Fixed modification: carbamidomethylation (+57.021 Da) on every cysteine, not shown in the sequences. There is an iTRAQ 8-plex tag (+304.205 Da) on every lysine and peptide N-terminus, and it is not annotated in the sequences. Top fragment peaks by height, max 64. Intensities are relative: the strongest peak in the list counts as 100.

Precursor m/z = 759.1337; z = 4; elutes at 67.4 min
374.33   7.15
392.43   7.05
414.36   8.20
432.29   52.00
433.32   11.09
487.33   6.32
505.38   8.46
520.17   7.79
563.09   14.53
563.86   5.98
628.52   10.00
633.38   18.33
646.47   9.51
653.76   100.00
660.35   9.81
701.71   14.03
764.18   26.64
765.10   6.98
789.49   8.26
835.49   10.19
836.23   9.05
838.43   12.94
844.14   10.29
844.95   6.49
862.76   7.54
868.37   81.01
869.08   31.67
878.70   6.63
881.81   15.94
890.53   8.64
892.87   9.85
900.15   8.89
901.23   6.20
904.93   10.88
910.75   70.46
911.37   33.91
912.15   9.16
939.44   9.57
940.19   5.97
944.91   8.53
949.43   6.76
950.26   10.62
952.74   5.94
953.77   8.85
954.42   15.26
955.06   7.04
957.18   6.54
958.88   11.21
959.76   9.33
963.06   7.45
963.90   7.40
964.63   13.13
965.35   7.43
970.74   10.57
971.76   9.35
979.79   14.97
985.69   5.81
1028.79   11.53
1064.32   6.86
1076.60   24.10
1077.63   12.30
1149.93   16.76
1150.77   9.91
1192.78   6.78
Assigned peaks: 392.43 -> b1+, 432.29 -> y3+, 433.32 -> y3+ M+1, 487.33 -> b2-H2O+, 505.38 -> b2+, 520.17 -> y13+++, 633.38 -> b3+, 653.76 -> y17+++, 660.35 -> y5+, 701.71 -> y12++, 789.49 -> y6+, 868.37 -> b21+++, 881.81 -> y23+++, 890.53 -> b5+, 910.75 -> b22+++, 979.79 -> y17++, 1076.60 -> b7+, 1077.63 -> b7+ M+1
Leading candidate: SLQEQADAAEERAGSLQRELDQER
How sure: 0.99
Close rivals: none
Matched intensity: 49% | Bond coverage: 11 of 23 | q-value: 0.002 | Order not shown by the fragments: E4-Q5, A6-D7, A8-E11, A13-R18, L20-D21, E23-R24

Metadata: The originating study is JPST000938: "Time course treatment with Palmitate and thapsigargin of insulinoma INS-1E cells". The material is from Rattus rattus. Conditions of this sample: material: INS-1E insulinoma cells; strain: INS-1E. Enzyme: trypsin. Fragmentation by CID; spectra measured on LTQ Orbitrap Velos. The fragment scans are low resolution (about ±0.5 m/z).